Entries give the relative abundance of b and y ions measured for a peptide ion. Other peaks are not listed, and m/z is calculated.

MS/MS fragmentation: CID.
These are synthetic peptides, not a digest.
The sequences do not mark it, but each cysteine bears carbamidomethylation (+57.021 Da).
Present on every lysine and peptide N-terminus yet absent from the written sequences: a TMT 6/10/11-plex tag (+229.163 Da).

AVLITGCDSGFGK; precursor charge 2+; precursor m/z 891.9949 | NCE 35
ion 1157.546: 100 y(9)
ion 724.419: 97 y(5)
ion 513.360: 80 b(3)
ion 1059.571: 66 b(8)
ion 626.444: 63 b(4)
ion 1056.498: 60 y(8)
ion 400.276: 50 b(2)
ion 1270.630: 46 y(10)
ion 1383.714: 36 y(11)
ion 727.492: 35 b(5)
ion 301.207: 22 b(1)
ion 1482.782: 17 y(12)
ion 433.297: 15 y(2)
ion 637.387: 15 y(4)
ion 839.446: 14 y(6)
ion 999.477: 14 y(7)
ion 784.513: 11 b(6)
ion 1350.693: 10 b(11)
ion 580.366: 8 y(3)
ion 376.276: 7 y(1)
ion 944.544: 7 b(7)
ion 1146.603: 7 b(9)
ion 1203.624: 6 b(10)
ion 1407.714: 6 b(12)
ion 741.895: 1 y(12)(2+)

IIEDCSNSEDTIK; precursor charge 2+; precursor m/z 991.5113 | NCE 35
ion 700.408: 100 b(4)
ion 1392.615: 83 b(10)
ion 590.407: 78 y(3)
ion 1282.615: 72 y(9)
ion 376.276: 35 y(1)
ion 1397.642: 32 y(10)
ion 1639.768: 32 y(12)
ion 585.381: 24 b(3)
ion 1526.684: 24 y(11)
ion 1606.747: 20 b(12)
ion 456.338: 19 b(2)
ion 705.434: 19 y(4)
ion 343.254: 17 b(1)
ion 1277.588: 15 b(9)
ion 921.509: 13 y(6)
ion 1061.513: 13 b(7)
ion 1122.584: 13 y(8)
ion 860.439: 12 b(5)
ion 1493.663: 12 b(11)
ion 1035.552: 9 y(7)
ion 489.360: 8 y(2)
ion 947.471: 8 b(6)
ion 834.477: 7 y(5)
ion 699.324: 6 y(10)(2+)
ion 1148.546: 6 b(8)
ion 763.846: 5 y(11)(2+)
ion 820.388: 2 y(12)(2+)

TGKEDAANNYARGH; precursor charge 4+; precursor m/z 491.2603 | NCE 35
ion 680.367: 100 b(9)(2+)
ion 566.324: 93 b(7)(2+)
ion 530.806: 80 b(6)(2+)
ion 440.236: 75 y(4)
ion 623.346: 71 b(8)(2+)
ion 603.300: 69 y(5)
ion 495.287: 29 b(5)(2+)
ion 451.715: 17 y(8)(2+)
ion 717.343: 17 y(6)
ion 416.196: 15 y(7)(2+)
ion 437.774: 15 b(4)(2+)
ion 583.981: 14 b(12)(3+)
ion 609.268: 12 y(11)(2+)
ion 302.154: 10 y(5)(2+)
ion 359.175: 8 y(6)(2+)
ion 369.199: 8 y(3)
ion 373.252: 5 b(3)(2+)
ion 831.386: 5 y(7)
ion 213.098: 3 y(2)
ion 525.601: 3 y(12)(3+)
ion 761.899: 3 b(10)(2+)
ion 156.077: 2 y(1)
ion 331.218: 2 b(1)
ion 388.239: 2 b(2)
ion 406.515: 2 y(11)(3+)
ion 544.747: 2 y(10)(2+)
ion 797.417: 2 b(11)(2+)

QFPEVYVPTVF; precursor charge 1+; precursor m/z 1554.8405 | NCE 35
ion 1092.593: 100 b(7)
ion 993.524: 49 b(6)
ion 830.461: 20 b(5)
ion 1389.762: 18 b(10)
ion 731.393: 11 b(4)
ion 505.297: 6 b(2)
ion 1290.693: 5 b(9)
ion 1197.619: 2 y(10)
ion 1050.551: 1 y(9)
ion 1189.646: 1 b(8)

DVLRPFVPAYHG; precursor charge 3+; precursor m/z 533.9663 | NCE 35
ion 694.400: 100 b(10)(2+)
ion 612.869: 12 b(9)(2+)
ion 357.229: 5 b(4)(2+)
ion 213.098: 4 y(2)
ion 345.197: 2 b(1)
ion 628.351: 2 y(11)(2+)
ion 887.441: 2 y(8)
ion 444.266: 1 b(2)
ion 447.199: 1 y(4)
ion 479.290: 1 b(6)(2+)
ion 544.251: 1 y(5)
ion 577.350: 1 b(8)(2+)

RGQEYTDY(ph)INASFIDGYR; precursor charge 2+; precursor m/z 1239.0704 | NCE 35
ion 1079.532: 100 b(7)
ion 395.204: 49 y(3)
ion 1398.609: 41 y(11)
ion 1152.015: 14 b(17)(2+)
ion 700.394: 13 b(4)
ion 964.505: 13 b(6)
ion 857.415: 12 y(7)
ion 928.452: 11 y(8)
ion 984.459: 9 b(14)(2+)
ion 1042.495: 9 y(9)
ion 1155.579: 7 y(10)
ion 770.383: 6 y(6)
ion 1620.726: 6 b(11)
ion 1777.747: 6 y(14)
ion 571.351: 5 b(3)
ion 863.457: 5 b(5)
ion 1041.972: 5 b(15)(2+)
ion 1435.646: 5 b(9)
ion 623.315: 4 y(5)
ion 810.866: 4 b(11)(2+)
ion 927.917: 4 b(13)(2+)
ion 953.898: 4 y(15)(2+)
ion 1046.438: 4 y(17)(2+)
ion 1322.562: 4 b(8)
ion 1614.684: 4 y(13)
ion 1967.910: 4 b(14)
ion 386.271: 3 b(1)
ion 510.231: 3 y(4)
ion 775.348: 3 b(10)(2+)
ion 854.383: 3 b(12)(2+)
ion 889.377: 3 y(14)(2+)
ion 1513.636: 3 y(12)
ion 1549.689: 3 b(10)
ion 807.845: 2 y(13)(2+)
ion 1707.758: 2 b(12)
ion 1906.790: 2 y(15)

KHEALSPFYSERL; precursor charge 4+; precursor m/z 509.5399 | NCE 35
ion 684.906: 100 b(8)(2+)
ion 562.845: 70 b(6)(2+)
ion 456.235: 65 y(7)(2+)
ion 456.940: 52 b(8)(3+)
ion 667.341: 40 y(5)
ion 407.708: 21 y(6)(2+)
ion 504.278: 18 y(4)
ion 375.566: 16 b(6)(3+)
ion 334.174: 14 y(5)(2+)
ion 519.329: 13 b(5)(2+)
ion 540.305: 9 b(10)(3+)
ion 635.353: 9 b(12)(3+)
ion 417.246: 7 y(3)
ion 766.437: 5 b(9)(2+)
ion 462.787: 4 b(4)(2+)
ion 499.751: 4 y(8)(2+)
ion 288.203: 3 y(2)
ion 814.409: 3 y(6)
ion 911.462: 3 y(7)
ion 252.642: 2 y(4)(2+)
ion 346.555: 2 b(5)(3+)
ion 427.268: 2 b(3)(2+)
ion 308.860: 1 b(4)(3+)
ion 583.319: 1 b(11)(3+)
ion 611.371: 1 b(7)(2+)